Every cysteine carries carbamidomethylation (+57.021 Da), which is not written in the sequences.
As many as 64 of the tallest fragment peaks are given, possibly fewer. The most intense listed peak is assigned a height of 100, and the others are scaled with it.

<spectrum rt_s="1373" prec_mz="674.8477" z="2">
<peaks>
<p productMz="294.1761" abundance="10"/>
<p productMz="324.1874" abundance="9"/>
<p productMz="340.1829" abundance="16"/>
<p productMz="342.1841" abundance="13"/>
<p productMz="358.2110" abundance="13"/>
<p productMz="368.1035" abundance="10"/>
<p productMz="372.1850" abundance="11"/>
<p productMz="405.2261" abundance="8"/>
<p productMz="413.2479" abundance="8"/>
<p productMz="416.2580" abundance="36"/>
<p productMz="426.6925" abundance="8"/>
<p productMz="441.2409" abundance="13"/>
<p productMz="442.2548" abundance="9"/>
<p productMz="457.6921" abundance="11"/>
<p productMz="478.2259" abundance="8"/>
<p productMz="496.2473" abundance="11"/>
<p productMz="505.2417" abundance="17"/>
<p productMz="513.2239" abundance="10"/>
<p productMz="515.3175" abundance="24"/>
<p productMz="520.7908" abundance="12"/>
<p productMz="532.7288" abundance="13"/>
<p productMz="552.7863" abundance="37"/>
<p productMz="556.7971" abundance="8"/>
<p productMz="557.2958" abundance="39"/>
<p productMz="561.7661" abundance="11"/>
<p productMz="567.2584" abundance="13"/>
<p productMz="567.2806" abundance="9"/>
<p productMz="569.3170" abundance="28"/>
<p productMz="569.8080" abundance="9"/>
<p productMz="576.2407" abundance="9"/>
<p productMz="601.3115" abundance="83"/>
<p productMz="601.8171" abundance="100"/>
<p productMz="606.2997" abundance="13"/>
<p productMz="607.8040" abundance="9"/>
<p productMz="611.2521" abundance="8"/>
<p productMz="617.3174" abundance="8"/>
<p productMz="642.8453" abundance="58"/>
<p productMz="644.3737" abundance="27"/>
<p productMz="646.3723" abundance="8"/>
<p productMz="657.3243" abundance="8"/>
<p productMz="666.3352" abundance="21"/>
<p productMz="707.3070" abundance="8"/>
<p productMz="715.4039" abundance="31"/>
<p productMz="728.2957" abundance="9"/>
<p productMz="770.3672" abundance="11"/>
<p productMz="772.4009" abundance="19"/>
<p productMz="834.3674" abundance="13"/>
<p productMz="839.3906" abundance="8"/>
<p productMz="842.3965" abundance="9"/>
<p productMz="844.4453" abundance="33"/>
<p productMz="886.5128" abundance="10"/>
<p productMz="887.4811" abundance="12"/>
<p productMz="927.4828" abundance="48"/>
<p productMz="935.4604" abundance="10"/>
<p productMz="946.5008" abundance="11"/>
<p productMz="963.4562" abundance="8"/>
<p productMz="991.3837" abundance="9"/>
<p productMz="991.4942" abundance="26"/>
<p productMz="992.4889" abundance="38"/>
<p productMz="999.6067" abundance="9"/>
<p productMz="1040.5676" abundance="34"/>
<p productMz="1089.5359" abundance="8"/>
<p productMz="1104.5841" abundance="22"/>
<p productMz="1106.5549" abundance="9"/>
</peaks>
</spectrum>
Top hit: FPLM[Oxidation]EAEVLQR
Match probability: 99%
PTMs: oxidation on M4
Formula: C60H97N15O18S
Monoisotopic mass: 1347.6857 Da
Cleavages seen: 8 of 10
Precursor neutral mass: 1347.681 Da
Matched peaks:
358.2110 → b3
416.2580 → y3
496.2473 → y8++
505.2417 → b4
515.3175 → y4
520.7908 → y9-CH4SO++
552.7863 → y9++
569.3170 → y10-CH4SO++
601.3115 → y10++
601.8171 → y10++ M+1
642.8453 → precursor-CH4SO++
644.3737 → y5
666.3352 → precursor-NH3++
715.4039 → y6
770.3672 → b7-CH4SO
834.3674 → b7
844.4453 → y7
927.4828 → y8-CH4SO
991.4942 → y8
1040.5676 → y9-CH4SO
1104.5841 → y9

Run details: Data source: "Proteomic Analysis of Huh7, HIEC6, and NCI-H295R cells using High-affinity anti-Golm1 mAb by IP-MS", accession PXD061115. Sample: Homo sapiens. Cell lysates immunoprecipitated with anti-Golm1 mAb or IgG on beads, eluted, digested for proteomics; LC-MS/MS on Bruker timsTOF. Recorded for this sample: strain: NCI-H295R; treatment: control IgG pull-down; extract: immunoprecipitation. Digestion of the proteins employed trypsin. Data were collected on Bruker Daltonics timsTOF series.